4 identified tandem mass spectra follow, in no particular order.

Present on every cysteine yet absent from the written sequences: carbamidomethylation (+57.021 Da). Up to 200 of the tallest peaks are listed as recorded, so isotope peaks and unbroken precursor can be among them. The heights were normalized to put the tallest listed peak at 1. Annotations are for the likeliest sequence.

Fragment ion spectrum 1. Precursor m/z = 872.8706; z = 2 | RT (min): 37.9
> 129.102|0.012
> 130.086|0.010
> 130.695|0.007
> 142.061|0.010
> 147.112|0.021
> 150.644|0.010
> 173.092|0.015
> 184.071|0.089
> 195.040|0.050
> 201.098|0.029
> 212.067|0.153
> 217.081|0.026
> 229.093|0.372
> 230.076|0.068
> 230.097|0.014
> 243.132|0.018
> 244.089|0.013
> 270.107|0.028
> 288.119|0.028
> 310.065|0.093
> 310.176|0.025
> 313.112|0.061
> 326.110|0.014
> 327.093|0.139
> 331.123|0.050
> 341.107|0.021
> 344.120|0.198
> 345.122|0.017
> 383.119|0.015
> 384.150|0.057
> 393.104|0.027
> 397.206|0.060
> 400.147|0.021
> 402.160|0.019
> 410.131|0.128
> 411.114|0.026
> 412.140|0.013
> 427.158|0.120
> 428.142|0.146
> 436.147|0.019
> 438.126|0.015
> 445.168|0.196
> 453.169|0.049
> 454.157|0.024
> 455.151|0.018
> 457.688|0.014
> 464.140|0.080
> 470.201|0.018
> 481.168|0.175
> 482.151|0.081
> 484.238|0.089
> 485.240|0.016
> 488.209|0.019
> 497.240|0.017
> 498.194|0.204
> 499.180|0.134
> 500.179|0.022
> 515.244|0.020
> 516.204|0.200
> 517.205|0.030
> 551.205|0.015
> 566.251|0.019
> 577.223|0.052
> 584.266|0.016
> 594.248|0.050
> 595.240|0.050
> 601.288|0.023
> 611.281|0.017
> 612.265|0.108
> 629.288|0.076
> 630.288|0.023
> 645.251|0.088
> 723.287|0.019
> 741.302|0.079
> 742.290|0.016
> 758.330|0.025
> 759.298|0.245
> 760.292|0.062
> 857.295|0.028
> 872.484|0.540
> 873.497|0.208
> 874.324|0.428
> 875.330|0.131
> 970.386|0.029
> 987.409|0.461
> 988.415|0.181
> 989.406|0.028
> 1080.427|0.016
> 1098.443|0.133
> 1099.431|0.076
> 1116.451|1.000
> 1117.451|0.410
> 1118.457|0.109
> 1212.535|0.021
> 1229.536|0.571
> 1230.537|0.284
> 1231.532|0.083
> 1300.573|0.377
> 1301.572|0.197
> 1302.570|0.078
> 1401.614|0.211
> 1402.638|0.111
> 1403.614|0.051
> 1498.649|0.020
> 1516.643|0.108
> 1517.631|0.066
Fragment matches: y1-H2O at 129.102 | y1-NH3 at 130.086 | y1 at 147.112 | internal TA at 173.092 | a2 at 201.098 | b2-NH3 at 212.067 | internal DT at 217.081 | b2 at 229.093 | internal ND at 230.076 | b2 iso1 at 230.097 | internal IE at 243.132 | internal DTA-H2O at 270.107 | internal DTA at 288.119 | y2 at 310.176 | internal NDT-H2O at 313.112 | b3-H2O at 326.110 | b3-NH3 at 327.093 | internal NDT at 331.123 | b3 at 344.120 | b3 iso1 at 345.122 | y3 at 397.206 | internal NDTA at 402.160 | b4-H2O at 427.158 | b4-NH3 at 428.142 | b4 at 445.168 | y4 at 484.238 | y4 iso1 at 485.240 | a5 at 488.209 | b5-H2O at 498.194 | b5-NH3 at 499.180 | b5-NH3 iso1 at 500.179 | b5 at 516.204 | b5 iso1 at 517.205 | b6-H2O at 611.281 | b6-NH3 at 612.265 | b6 at 629.288 | b6 iso1 at 630.288 | b7-NH3 at 741.302 | b7 at 758.330 | y6 at 759.298 | y7-NH3 at 857.295 | y8-NH3 at 970.386 | y8 at 987.409 | y8 iso1 at 988.415 | y9-H2O at 1098.443 | y9-NH3 at 1099.431 | y9 at 1116.451 | y9 iso1 at 1117.451 | y9 iso2 at 1118.457 | y10 at 1229.536 | y10 iso1 at 1230.537 | y10 iso2 at 1231.532 | y11 at 1300.573 | y11 iso1 at 1301.572 | y11 iso2 at 1302.570 | y12 at 1401.614 | y13 at 1516.643
Peptide call: NNDTAIEIDN[Deamidated]CSSYK
Chance of being right: 99%
Mods: deamidation on N10 | Mass error: +0.5 ppm | Explained intensity: 70% | Backbone bonds with an ion: 11 of 14

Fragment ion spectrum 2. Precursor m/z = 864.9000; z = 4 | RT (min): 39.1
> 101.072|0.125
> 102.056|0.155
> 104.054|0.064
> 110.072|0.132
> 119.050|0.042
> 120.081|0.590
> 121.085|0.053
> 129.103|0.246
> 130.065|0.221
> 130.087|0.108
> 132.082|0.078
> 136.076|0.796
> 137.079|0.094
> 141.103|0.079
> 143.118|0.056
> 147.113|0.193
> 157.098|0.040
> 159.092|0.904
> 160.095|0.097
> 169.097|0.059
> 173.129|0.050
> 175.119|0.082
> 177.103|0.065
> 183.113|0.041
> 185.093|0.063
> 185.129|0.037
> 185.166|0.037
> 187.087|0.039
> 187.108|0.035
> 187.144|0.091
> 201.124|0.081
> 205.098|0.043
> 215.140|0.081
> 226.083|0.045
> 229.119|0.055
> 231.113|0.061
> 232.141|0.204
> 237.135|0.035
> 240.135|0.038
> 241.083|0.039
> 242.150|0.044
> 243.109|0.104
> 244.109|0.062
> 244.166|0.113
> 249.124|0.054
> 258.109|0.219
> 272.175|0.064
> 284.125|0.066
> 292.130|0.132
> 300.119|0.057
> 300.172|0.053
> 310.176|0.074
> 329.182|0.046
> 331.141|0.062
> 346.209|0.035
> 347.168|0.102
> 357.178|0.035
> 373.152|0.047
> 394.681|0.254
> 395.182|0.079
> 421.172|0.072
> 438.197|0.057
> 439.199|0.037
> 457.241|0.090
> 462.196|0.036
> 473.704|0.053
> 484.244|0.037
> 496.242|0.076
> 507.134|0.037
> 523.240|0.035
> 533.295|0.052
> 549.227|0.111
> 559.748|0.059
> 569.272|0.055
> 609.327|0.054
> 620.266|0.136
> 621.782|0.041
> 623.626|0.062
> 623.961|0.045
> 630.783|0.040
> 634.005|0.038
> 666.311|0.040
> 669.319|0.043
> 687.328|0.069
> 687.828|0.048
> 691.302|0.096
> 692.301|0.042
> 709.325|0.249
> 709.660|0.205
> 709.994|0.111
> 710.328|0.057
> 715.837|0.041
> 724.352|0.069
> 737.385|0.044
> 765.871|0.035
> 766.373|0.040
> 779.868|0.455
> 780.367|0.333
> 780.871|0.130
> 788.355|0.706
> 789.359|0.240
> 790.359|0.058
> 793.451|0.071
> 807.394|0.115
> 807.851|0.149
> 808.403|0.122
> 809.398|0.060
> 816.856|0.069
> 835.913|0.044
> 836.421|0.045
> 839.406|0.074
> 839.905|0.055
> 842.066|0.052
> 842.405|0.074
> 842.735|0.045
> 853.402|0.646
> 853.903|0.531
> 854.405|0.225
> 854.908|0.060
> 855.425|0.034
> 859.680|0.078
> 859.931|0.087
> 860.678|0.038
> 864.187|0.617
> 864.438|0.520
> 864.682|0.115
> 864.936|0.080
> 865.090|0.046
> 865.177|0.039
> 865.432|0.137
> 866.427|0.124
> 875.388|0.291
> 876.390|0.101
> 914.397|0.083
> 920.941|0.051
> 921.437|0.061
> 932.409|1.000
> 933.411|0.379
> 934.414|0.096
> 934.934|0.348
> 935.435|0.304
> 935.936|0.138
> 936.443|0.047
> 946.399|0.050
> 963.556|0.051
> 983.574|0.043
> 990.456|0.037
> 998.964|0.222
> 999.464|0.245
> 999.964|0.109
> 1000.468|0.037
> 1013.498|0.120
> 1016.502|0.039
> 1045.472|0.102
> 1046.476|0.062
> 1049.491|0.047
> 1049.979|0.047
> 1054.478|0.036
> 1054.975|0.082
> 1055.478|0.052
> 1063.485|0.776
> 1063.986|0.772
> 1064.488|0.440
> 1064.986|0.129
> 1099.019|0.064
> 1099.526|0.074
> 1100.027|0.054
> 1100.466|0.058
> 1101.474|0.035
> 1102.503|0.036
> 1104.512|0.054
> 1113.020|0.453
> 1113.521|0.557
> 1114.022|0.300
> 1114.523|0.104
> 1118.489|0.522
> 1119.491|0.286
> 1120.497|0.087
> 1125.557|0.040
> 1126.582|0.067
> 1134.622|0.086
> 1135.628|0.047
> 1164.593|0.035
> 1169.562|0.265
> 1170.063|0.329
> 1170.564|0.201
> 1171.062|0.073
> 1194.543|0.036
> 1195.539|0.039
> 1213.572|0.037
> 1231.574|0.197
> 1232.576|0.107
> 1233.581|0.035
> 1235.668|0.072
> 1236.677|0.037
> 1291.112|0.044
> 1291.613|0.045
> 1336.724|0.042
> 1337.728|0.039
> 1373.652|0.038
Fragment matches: Q immonium at 101.072 | E immonium at 102.056 | H immonium at 110.072 | F immonium at 120.081 | F immonium iso1 at 121.085 | internal VG-CO at 129.103 | Y immonium at 136.076 | Y immonium iso1 at 137.079 | internal PA-CO at 141.103 | internal VG at 157.098 | W immonium at 159.092 | W immonium iso1 at 160.095 | internal PA at 169.097 | y1 at 175.119 | internal SP at 185.093 | internal TL-CO at 187.144 | internal EV-CO at 201.124 | internal TL at 215.140 | internal EV at 229.119 | y2 at 232.141 | internal HV at 237.135 | internal PAA at 240.135 | internal WG at 244.109 | internal QE at 258.109 | internal LW-CO at 272.175 | internal YQ at 292.130 | internal LW at 300.172 | internal GGTL at 329.182 | internal WGS at 331.141 | y3 at 347.168 | internal QEV at 357.178 | y8 2+ at 394.681 | y8 2+ iso1 at 395.182 | internal YQE at 421.172 | y9 2+ at 438.197 | internal QFY at 439.199 | y4 at 462.196 | b8 2+ at 473.704 | b9 2+ at 523.240 | y5 at 549.227 | y11 2+ at 559.748 | b16 3+ at 569.272 | y6 at 620.266 | b12-H2O 2+ at 621.782 | b17 3+ at 623.626 | b17 3+ iso1 at 623.961 | b12 2+ at 630.783 | b18 3+ at 666.311 | b13 2+ at 687.328 | b13 2+ iso1 at 687.828 | y7 at 691.302 | y7 iso1 at 692.301 | b19 3+ at 709.325 | b19 3+ iso1 at 709.660 | b19 3+ iso2 at 709.994 | b19 3+ iso3 at 710.328 | b14 2+ at 715.837 | b15 2+ at 779.868 | b15 2+ iso1 at 780.367 | b15 2+ iso2 at 780.871 | y8 at 788.355 | y8 iso1 at 789.359 | y8 iso2 at 790.359 | b22 3+ at 842.066 | b22 3+ iso1 at 842.405 | b22 3+ iso2 at 842.735 | b16 2+ at 853.402 | b16 2+ iso1 at 853.903 | b16 2+ iso2 at 854.405 | b16 2+ iso3 at 854.908 | y9 at 875.388 | y9 iso1 at 876.390 | y10-H2O at 914.397 | y10 at 932.409 | y10 iso1 at 933.411 | y10 iso2 at 934.414 | b17 2+ at 934.934 | b17 2+ iso1 at 935.435 | b17 2+ iso2 at 935.936 | b17 2+ iso3 at 936.443 | b8 at 946.399 | b18-NH3 2+ at 990.456 | b18 2+ at 998.964 | b18 2+ iso1 at 999.464 | b18 2+ iso2 at 999.964 | b18 2+ iso3 at 1000.468 | b9 at 1045.472 | b9 iso1 at 1046.476 | b19-H2O 2+ at 1054.478 | b19-NH3 2+ at 1054.975 | b19-NH3 2+ iso1 at 1055.478 | b19 2+ at 1063.485 | b19 2+ iso1 at 1063.986 | b19 2+ iso2 at 1064.488 | b19 2+ iso3 at 1064.986 | b10 at 1102.503 | b20-NH3 2+ at 1104.512 | b20 2+ at 1113.020 | b20 2+ iso1 at 1113.521 | b20 2+ iso2 at 1114.022 | b20 2+ iso3 at 1114.523 | y11 at 1118.489 | y11 iso1 at 1119.491 | y11 iso2 at 1120.497 | b21 2+ at 1169.562 | b21 2+ iso1 at 1170.063 | b21 2+ iso2 at 1170.564 | b21 2+ iso3 at 1171.062 | y12-H2O at 1213.572 | y12 at 1231.574 | y12 iso1 at 1232.576 | y12 iso2 at 1233.581 | b23 2+ at 1291.112 | b23 2+ iso1 at 1291.613 | b13 at 1373.652
Peptide call: DTDRFSSHVGGTLGQFYQEVLWGSPAASDDGR at M+1
Chance of being right: 90%
Mods: none | Explained intensity: 76% | Backbone bonds with an ion: 23 of 31

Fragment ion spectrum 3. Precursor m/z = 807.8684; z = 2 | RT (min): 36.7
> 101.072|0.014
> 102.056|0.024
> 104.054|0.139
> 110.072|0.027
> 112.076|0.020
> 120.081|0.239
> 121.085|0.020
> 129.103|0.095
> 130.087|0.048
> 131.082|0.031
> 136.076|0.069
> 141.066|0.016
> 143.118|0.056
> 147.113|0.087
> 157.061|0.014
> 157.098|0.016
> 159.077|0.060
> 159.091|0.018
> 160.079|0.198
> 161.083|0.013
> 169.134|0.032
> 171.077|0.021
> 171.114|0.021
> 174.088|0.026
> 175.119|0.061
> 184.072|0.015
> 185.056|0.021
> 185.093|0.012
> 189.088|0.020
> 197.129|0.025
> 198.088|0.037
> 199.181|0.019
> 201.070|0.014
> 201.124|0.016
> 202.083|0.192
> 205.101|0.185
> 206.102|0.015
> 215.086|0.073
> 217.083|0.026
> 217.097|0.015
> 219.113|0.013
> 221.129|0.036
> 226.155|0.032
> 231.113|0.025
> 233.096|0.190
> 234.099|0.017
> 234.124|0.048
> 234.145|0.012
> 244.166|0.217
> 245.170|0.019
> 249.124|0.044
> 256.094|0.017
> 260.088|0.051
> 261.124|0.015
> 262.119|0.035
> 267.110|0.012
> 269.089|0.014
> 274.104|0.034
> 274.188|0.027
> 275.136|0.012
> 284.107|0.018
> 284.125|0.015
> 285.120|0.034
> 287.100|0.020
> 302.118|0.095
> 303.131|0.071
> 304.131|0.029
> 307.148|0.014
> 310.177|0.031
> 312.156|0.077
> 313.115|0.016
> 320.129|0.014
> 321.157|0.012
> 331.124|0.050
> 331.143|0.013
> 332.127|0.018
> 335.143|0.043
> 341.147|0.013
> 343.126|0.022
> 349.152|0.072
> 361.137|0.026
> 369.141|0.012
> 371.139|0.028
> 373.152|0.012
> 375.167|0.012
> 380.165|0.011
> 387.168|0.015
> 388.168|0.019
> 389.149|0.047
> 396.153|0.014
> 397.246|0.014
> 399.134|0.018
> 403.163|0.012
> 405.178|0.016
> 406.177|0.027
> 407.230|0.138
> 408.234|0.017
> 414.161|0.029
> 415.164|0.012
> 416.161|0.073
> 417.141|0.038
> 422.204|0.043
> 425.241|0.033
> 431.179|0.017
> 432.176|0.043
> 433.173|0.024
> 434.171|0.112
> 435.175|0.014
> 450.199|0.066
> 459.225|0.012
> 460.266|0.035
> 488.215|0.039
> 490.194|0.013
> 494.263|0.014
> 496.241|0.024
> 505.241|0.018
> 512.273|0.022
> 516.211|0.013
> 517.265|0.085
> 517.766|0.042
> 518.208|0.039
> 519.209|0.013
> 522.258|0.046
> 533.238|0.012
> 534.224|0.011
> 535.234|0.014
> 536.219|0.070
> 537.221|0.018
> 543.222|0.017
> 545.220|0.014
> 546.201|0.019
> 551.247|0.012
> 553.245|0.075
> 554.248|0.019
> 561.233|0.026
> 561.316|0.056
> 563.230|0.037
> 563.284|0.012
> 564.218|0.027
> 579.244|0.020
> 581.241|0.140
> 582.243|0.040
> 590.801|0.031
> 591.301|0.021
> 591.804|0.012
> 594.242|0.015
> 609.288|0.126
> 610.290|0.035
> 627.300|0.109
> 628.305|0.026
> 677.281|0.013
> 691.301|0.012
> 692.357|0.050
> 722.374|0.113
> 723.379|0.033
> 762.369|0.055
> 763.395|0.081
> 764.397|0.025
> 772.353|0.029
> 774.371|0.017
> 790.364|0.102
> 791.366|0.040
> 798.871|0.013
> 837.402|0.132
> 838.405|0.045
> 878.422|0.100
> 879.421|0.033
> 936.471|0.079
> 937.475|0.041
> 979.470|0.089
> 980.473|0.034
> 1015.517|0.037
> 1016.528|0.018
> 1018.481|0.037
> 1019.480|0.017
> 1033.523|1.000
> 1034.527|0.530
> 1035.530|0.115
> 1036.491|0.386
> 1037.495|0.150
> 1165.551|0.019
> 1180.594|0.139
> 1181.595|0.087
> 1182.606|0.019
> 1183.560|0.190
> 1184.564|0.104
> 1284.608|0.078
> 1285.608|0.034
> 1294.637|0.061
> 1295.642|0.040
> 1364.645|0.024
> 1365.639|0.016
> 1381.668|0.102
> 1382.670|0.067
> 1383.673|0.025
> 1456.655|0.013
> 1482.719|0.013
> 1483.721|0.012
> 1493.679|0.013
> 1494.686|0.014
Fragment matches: M immonium at 104.054 | F immonium at 120.081 | F immonium iso1 at 121.085 | y1-H2O at 129.103 | y1-NH3 at 130.087 | Y immonium at 136.076 | y1 at 147.113 | internal PV-CO at 169.134 | internal TS-H2O at 171.077 | internal SN-CO at 174.088 | internal SN-H2O at 184.072 | internal TS at 189.088 | internal PV at 197.129 | internal LS at 201.124 | internal SN at 202.083 | a2 at 205.101 | a2 iso1 at 206.102 | b2-H2O at 215.086 | y2-H2O at 226.155 | b2 at 233.096 | b2 iso1 at 234.099 | internal NF-CO at 234.124 | y2 at 244.166 | y2 iso1 at 245.170 | internal YP at 261.124 | internal NF at 262.119 | internal TSN-H2O at 285.120 | b3-H2O at 302.118 | internal TSN at 303.131 | internal PVD at 312.156 | b3 at 320.129 | internal SNF-H2O at 331.143 | internal SNF at 349.152 | a4 at 406.177 | y3 at 407.230 | y3 iso1 at 408.234 | b4-H2O at 416.161 | b4-NH3 at 417.141 | internal PVDL at 425.241 | internal DLSD at 431.179 | b4 at 434.171 | b4 iso1 at 435.175 | internal TSNF at 450.199 | internal FPVD at 459.225 | internal PVDLS at 512.273 | y9 2+ at 517.265 | y9 2+ iso1 at 517.766 | y4 at 522.258 | a5 at 553.245 | a5 iso1 at 554.248 | b5-H2O at 563.230 | b5-NH3 at 564.218 | b5 at 581.241 | b5 iso1 at 582.243 | y10 2+ at 590.801 | y10 2+ iso1 at 591.301 | y10 2+ iso2 at 591.804 | y5 at 609.288 | y5 iso1 at 610.290 | internal PVDLSD at 627.300 | internal PVDLSD iso1 at 628.305 | y6 at 722.374 | y6 iso1 at 723.379 | precursor-NH3 2+ at 798.871 | y7 at 837.402 | y7 iso1 at 838.405 | y8 at 936.471 | y8 iso1 at 937.475 | y9-H2O at 1015.517 | y9-H2O iso1 at 1016.528 | y9 at 1033.523 | y9 iso1 at 1034.527 | y9 iso2 at 1035.530 | y10 at 1180.594 | y10 iso1 at 1181.595 | y10 iso2 at 1182.606 | y11 at 1294.637 | y11 iso1 at 1295.642 | y12-NH3 at 1364.645 | y12-NH3 iso1 at 1365.639 | y12 at 1381.668 | y12 iso1 at 1382.670 | y12 iso2 at 1383.673 | y13 at 1482.719 | y13 iso1 at 1483.721
Peptide call: MTSNFPVDLSDYPK at M+1
Chance of being right: 90%
Mods: none | Explained intensity: 62% | Backbone bonds with an ion: 13 of 13

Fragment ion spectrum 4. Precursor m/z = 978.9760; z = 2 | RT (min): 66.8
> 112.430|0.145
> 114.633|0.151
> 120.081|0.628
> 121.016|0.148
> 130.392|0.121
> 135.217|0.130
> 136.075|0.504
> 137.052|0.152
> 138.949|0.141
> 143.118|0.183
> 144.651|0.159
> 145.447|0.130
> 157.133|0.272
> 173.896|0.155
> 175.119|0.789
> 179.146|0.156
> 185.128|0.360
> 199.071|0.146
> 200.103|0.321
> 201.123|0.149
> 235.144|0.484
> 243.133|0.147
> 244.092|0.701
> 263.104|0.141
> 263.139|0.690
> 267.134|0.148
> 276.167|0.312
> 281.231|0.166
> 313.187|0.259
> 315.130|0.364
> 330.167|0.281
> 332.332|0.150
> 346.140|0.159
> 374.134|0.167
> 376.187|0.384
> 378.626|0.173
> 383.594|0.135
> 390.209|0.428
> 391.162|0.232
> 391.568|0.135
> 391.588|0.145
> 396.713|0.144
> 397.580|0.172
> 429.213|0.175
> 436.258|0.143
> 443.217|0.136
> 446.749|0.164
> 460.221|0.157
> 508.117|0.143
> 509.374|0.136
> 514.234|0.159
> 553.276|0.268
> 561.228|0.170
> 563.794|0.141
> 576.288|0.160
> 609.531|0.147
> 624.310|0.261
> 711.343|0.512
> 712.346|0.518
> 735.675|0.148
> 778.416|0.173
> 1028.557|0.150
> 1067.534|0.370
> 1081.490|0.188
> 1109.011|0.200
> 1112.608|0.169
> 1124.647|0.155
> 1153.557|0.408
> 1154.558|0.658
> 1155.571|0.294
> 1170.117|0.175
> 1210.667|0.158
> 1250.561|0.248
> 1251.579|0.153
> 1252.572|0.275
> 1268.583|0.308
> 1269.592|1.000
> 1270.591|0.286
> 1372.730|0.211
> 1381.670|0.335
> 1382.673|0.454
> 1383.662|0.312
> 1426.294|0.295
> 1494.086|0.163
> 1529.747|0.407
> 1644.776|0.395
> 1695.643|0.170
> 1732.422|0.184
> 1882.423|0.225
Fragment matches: F immonium at 120.081 | Y immonium at 136.075 | a2 at 157.133 | y1 at 175.119 | b2 at 185.128 | y2 at 276.167 | b3 at 313.187 | internal AQD at 315.130 | internal DFL at 376.187 | y3 at 390.209 | internal QDF at 391.162 | y4 at 553.276 | y5 at 624.310 | y6 at 711.343 | y6 iso1 at 712.346 | y10 at 1153.557 | y10 iso1 at 1154.558 | y10 iso2 at 1155.571 | y11 at 1268.583 | y11 iso1 at 1269.592 | y11 iso2 at 1270.591 | y12 at 1381.670 | y12 iso1 at 1382.673
Peptide call: LAQDFLDSQNLSAYNTR at M+1
Chance of being right: 90%
Mods: none | Explained intensity: 43% | Backbone bonds with an ion: 11 of 16

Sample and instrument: This one is from Homo sapiens. The digest was prepared with trypsin. Fragmentation type: HCD.